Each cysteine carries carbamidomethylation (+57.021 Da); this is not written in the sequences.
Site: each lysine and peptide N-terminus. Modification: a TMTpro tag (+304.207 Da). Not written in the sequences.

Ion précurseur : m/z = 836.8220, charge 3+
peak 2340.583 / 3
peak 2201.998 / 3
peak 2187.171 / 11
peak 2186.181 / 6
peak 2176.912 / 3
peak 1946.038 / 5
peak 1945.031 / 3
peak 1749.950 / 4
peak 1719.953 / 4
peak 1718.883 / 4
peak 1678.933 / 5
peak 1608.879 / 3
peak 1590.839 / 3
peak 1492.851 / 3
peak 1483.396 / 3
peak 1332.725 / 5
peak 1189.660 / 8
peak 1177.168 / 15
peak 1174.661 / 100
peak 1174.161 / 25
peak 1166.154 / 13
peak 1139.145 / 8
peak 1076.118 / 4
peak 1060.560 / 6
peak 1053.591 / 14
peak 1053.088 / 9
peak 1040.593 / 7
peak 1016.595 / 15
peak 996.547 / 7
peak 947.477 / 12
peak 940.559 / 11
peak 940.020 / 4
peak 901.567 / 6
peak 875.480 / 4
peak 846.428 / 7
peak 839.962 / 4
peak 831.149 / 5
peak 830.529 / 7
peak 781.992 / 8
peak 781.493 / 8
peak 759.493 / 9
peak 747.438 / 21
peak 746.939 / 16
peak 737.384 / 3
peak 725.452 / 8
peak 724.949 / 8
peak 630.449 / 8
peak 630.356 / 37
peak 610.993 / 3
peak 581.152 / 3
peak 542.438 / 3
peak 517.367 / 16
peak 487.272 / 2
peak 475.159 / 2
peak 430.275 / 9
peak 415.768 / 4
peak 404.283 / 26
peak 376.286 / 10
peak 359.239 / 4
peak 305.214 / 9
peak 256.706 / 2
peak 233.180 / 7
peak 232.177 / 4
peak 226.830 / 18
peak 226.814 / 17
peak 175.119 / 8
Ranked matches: {"VLLEAADKLTTDAEALAR": 0.99}
PTMs: only the fixed ones
Error: -0.6 ppm
Share of listed intensity explained: 49%
Bonds covered: 14 of 17
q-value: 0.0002
Annotated peaks: y6 (630.356) | b1 (404.283) | y11(2+) isotope (747.438) | b2 (517.367) | y11(2+) (746.939) | b7 (1016.595) | y17(2+) isotope (1053.591) | y9 (947.477) | a1 (376.286) | y4 (430.275) | b4 (759.493) | whole tag (305.214) | y17(2+) (1053.088) | b3 (630.449) | b8(2+) isotope (725.452) | b8(2+) (724.949) | b9(2+) isotope (781.992) | y1 (175.119) | b9(2+) (781.493) | b5 (830.529) | y16(2+) (996.547) | y8 (846.428) | b6 (901.567) | y10 (1060.560) | parent-NH3(3+) (831.149) | y13 (1678.933) | y13(2+) (839.962) | y14(2+) (875.480) | y14 (1749.950) | y3 (359.239) | y11 (1492.851)

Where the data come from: Proteolysis was carried out with trypsin. The instrument used was Orbitrap Fusion Lumos.